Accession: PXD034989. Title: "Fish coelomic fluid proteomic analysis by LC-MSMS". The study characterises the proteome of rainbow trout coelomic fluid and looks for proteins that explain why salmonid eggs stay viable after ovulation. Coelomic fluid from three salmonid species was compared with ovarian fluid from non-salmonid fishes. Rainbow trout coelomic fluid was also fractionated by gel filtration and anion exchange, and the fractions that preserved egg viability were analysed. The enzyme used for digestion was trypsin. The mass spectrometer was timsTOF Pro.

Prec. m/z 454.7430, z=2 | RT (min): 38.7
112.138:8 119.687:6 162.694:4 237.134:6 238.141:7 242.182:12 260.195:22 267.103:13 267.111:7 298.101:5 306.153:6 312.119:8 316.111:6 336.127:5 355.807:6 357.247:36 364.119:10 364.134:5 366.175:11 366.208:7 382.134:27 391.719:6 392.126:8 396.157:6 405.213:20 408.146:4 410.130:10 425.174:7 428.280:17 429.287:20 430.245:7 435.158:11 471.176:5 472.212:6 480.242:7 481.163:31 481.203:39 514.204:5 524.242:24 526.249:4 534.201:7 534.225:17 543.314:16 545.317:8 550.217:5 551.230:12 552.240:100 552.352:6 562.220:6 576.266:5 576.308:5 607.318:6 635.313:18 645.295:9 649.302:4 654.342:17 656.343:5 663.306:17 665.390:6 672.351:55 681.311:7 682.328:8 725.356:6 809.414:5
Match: VHEDAPLK
Posterior probability: 75%
Alternative assignments: VHEDAPIK - 20%
Observed mass: 907.471 Da
Matched peaks (first sequence):
237.134	b2
260.195	y2
267.111	int. HE
298.101	int. EDA-H2O
316.111	int. EDA
357.247	y3
366.175	b3
382.134	int. HED
405.213	y7^2
428.280	y4
481.203	b4
524.242	a5
534.225	b5-H2O
543.314	y5
552.240	b5
649.302	b6
654.342	y6-H2O
672.351	y6
809.414	y7